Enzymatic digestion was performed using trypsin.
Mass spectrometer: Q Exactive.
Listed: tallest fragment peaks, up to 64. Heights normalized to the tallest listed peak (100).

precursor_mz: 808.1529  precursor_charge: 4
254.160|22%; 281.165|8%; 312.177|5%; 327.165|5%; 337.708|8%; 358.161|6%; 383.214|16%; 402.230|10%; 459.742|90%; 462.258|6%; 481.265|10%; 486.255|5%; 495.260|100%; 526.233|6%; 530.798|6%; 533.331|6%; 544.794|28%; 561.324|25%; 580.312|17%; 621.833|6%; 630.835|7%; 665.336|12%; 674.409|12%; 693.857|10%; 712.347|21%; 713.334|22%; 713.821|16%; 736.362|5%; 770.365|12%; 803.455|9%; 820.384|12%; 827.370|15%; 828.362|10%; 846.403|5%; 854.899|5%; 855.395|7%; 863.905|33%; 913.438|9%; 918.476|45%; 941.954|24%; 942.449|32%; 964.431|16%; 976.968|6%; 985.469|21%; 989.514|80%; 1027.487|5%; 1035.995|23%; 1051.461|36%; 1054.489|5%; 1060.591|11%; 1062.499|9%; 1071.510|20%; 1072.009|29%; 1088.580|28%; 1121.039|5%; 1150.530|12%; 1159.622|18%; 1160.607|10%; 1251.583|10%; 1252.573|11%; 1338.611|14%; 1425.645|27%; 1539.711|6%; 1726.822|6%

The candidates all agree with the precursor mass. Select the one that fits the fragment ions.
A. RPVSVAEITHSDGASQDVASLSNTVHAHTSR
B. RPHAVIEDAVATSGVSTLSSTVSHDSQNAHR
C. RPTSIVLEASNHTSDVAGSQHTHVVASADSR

B: RPHAVIEDAVATSGVSTLSSTVSHDSQNAHR.

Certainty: 99%
Assignments: 254.160 = b_2, 281.165 = b_5++, 312.177 = y_2, 337.708 = b_6++, 358.161 = internal IED, 383.214 = y_3, 402.230 = b_7++, 459.742 = b_8++, 462.258 = b_4, 486.255 = b_9-H2O++, 495.260 = b_9++, 526.233 = y_9++, 533.331 = a_5, 544.794 = b_10++, 561.324 = b_5, 580.312 = b_11++, 621.833 = b_12-H2O++, 630.835 = b_12++, 674.409 = b_6, 693.857 = b_14-H2O++, 712.347 = y_6, 713.334 = y_13++, 803.455 = b_7, 820.384 = y_15++, 827.370 = y_7, 854.899 = y_16-H2O++, 855.395 = y_16-NH3++, 863.905 = y_16++, 913.438 = y_17++, 918.476 = b_8, 941.954 = y_18++, 942.449 = y_18++ isotope, 964.431 = y_8, 985.469 = y_19++, 989.514 = b_9, 1027.487 = y_20-NH3++, 1035.995 = y_20++, 1051.461 = y_9, 1060.591 = a_10, 1062.499 = y_21-H2O++, 1071.510 = y_21++, 1072.009 = y_21++ isotope, 1088.580 = b_10, 1121.039 = y_22++, 1150.530 = y_10, 1159.622 = b_11, 1251.583 = y_11, 1338.611 = y_12, 1425.645 = y_13, 1726.822 = y_16